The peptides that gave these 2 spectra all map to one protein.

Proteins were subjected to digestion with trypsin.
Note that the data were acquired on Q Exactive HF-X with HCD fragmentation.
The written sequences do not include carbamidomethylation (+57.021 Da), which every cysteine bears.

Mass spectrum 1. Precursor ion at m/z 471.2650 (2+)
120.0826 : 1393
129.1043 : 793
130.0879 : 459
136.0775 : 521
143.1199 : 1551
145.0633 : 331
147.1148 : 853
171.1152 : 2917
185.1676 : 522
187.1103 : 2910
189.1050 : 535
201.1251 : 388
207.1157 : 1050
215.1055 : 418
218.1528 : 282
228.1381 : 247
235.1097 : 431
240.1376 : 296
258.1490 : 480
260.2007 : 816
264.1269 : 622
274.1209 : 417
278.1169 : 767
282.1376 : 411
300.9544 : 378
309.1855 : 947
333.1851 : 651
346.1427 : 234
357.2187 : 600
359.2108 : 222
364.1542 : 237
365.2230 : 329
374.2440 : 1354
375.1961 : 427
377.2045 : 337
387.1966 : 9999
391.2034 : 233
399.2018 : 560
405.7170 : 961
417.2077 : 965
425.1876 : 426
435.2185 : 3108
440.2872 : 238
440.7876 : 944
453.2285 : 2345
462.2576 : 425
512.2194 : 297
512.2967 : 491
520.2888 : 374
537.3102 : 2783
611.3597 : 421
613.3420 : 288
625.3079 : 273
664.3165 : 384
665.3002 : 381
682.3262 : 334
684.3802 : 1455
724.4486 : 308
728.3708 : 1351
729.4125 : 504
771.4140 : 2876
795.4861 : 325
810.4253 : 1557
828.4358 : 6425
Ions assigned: 147.1148: y1 +K; 260.2007: y2 +L; 374.2440: y3 +N; 537.3102: y4 +Y; 684.3802: y5 +F; 771.4140: y6 +S; 828.4358: y7 +G; 171.1152: b2 +LG; 258.1490: b3 +S; 682.3262: b6 +FYN; 129.1043: y1-H2O; 130.0879: y1-NH3; 357.2187: y3-NH3; 520.2888: y4-NH3; 377.2045: y6-H2O²⁺; 810.4253: y7-H2O; 405.7170: y7-H2O²⁺; 240.1376: b3-H2O; 664.3165: b6-H2O; 665.3002: b6-NH3; 143.1199: a2; 462.2576: parent-H2O²⁺; 145.0633: int GS; 207.1157: int SF-CO; 228.1381: int NL; 235.1097: int SF; 278.1169: int YN; 391.2034: int YNL; 425.1876: int FYN; 512.2194: int SFYN; 120.0826: immonium F; 136.0775: immonium Y
What it could be:
* LGSFYNLK, secure, 99%

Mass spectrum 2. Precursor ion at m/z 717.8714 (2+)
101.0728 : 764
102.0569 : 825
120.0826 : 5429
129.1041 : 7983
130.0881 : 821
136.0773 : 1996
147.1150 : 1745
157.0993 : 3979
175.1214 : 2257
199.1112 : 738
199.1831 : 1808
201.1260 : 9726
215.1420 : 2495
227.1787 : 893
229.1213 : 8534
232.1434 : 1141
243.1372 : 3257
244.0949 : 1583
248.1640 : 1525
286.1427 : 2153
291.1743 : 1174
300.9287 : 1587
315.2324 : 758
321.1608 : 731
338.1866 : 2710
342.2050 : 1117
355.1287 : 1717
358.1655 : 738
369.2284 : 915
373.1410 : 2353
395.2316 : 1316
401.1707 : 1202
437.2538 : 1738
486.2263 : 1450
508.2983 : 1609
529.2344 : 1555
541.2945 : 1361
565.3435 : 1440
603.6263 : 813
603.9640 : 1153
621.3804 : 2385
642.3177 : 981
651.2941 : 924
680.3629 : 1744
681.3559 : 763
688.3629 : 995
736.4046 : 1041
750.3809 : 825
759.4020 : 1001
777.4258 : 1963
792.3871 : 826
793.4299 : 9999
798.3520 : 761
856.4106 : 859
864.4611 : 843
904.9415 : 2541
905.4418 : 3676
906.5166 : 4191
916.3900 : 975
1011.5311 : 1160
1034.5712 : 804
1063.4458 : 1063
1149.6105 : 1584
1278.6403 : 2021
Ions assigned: 175.1214: y1 +R; 338.1866: y2 +Y; 437.2538: y3 +V; 508.2983: y4 +A; 621.3804: y5 +L; 736.4046: y6 +D; 793.4299: y7 +G; 906.5166: y8 +L; 1034.5712: y9 +Q; 1149.6105: y10 +D; 1278.6403: y11 +E; 157.0993: b1 +[Carbamyl]-I; 286.1427: b2 +E; 401.1707: b3 +D; 529.2344: b4 +Q; 642.3177: b5 +L; 321.1608: y2-NH3; 129.1041: a1; 355.1287: int EDQ-H2O; 373.1410: int EDQ; 486.2263: int EDQL; 101.0728: immonium Q; 102.0569: immonium E; 136.0773: immonium Y
What it could be:
* [Carbamyl]-IEDQLGDLAVYR, probable, 90%

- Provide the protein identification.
  Enolase (eno, A0AAW9JYH5, Carnobacterium maltaromaticum).

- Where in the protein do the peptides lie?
  IEDQLGDLAVYR (412-423), LGSFYNLK (425-432).

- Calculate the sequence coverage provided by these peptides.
  20 of 434 residues (5%).